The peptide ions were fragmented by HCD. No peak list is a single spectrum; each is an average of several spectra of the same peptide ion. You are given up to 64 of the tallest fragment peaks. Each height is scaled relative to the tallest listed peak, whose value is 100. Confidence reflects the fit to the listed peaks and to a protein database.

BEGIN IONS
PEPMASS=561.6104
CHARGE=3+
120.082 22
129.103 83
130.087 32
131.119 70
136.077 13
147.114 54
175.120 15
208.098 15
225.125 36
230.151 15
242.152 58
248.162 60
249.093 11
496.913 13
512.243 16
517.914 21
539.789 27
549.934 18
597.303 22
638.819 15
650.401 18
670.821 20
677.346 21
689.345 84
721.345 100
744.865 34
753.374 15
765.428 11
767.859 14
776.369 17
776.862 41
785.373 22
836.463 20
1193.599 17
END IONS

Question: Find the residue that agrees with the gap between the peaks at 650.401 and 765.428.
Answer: Delta = 115.027; match: aspartate (D) (residue mass 115.027).

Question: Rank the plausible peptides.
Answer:
1) IQTM[Oxidation]DNQADRFVTK: secure, 99%

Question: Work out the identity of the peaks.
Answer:
mz,ion
120.082,imm F
129.103,y1-H2O+
130.087,y1-NH3+
147.114,y1+
225.125,b2-NH3+
230.151,y2-H2O+
242.152,b2+
248.162,y2+
249.093,internal TM[Oxidation]
539.789,y9++
597.303,y10++
638.819,y11-CH4SO++
650.401,y5+
670.821,y11++
689.345,y12-CH4SO++
721.345,y12++
753.374,y13-CH4SO++
765.428,y6+
776.369,y13-H2O++
776.862,y13-NH3++
785.373,y13++
836.463,y7+
1193.599,y10+

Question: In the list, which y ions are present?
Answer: y1, y2, y5, y6, y7, y9, y10, y11, y12 and y13.

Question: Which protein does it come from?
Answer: Modulator of FtsH protease HflC (hflC, P0ABC3), residues 69 to 82.